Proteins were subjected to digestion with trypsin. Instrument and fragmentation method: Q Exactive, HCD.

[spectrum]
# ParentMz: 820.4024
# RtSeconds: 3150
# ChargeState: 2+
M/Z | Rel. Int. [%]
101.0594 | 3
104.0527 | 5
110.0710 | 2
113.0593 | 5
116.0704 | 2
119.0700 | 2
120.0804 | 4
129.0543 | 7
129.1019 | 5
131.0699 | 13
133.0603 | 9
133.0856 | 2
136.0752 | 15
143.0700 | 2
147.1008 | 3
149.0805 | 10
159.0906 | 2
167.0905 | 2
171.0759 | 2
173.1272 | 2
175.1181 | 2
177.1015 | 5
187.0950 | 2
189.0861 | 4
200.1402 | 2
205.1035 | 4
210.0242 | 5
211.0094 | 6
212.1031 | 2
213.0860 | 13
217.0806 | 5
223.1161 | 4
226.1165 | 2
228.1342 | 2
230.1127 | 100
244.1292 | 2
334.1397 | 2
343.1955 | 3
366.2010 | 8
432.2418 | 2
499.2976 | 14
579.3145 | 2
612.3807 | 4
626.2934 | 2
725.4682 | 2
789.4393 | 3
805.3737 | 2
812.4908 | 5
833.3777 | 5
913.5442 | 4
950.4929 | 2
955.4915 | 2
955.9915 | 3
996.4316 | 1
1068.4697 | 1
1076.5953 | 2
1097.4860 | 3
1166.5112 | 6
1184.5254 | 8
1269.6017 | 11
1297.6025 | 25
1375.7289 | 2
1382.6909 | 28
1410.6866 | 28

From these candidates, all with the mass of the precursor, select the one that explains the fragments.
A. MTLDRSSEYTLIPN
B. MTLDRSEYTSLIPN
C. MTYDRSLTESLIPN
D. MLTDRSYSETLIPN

Choice B, MTLDRSEYTSLIPN.

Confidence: 99%
Ion assignments:
104.05 → M immonium
133.06 → y(1)
136.08 → Y immonium
171.08 → internal-TS-18
189.09 → internal-TS
212.10 → y(2)-18
213.09 → y(2)-17
217.08 → internal-SE
230.11 → y(2)
343.20 → y(3)
833.38 → b(7)
996.43 → b(8)
1097.49 → b(9)
1166.51 → b(10)-18
1184.53 → b(10)
1269.60 → a(11)
1297.60 → b(11)
1382.69 → a(12)
1410.69 → b(12)